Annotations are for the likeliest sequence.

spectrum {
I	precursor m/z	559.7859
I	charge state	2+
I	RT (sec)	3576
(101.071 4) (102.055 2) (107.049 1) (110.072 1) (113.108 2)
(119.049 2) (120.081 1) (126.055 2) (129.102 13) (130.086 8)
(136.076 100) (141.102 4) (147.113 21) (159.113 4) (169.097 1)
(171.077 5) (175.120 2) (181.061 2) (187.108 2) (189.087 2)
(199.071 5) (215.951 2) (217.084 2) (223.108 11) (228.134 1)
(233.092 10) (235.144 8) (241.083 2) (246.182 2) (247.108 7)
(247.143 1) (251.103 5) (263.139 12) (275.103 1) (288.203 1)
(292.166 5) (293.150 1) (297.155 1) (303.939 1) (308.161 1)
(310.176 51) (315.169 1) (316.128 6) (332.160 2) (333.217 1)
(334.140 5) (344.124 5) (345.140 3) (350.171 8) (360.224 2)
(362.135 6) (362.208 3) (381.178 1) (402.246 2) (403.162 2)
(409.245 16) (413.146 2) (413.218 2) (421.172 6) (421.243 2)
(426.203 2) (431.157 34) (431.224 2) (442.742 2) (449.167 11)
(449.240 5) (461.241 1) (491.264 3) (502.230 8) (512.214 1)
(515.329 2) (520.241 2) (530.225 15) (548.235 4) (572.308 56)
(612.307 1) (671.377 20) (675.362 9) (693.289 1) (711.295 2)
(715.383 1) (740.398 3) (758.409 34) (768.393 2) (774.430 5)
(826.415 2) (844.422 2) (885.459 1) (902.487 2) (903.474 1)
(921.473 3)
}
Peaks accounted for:
m/z 175.120: y_1 +R
m/z 288.203: y_2 +L
m/z 402.246: y_3 +N
m/z 515.329: y_4 +I
m/z 675.362: y_5 +C[+57.0215]
m/z 774.430: y_6 +V
m/z 902.487: y_7 +Q
m/z 217.084: b_2 +TD
m/z 345.140: b_3 +Q
m/z 885.459: y_7-17
m/z 199.071: b_2-18
m/z 426.203: b_4-18
m/z 189.087: a_2
m/z 101.071: Imm-Q
Candidate: TDQVC[+57.0215]INLR (prob. 90%)
Modified residues: carbamidomethylation on C5 | Chemical formula: C45H79N15O16S | Calculated monoisotopic mass: 1117.5550 Da | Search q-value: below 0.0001 | Observed mass: 1117.557 Da

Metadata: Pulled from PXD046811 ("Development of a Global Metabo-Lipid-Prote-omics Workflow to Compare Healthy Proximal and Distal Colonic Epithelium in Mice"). This one is from Mus musculus. Sample details: genotype: wild type; health: healthy. Proteolytic enzyme: trypsin. For these measurements the instrument was Q Exactive HF-X and fragmentation was done by HCD.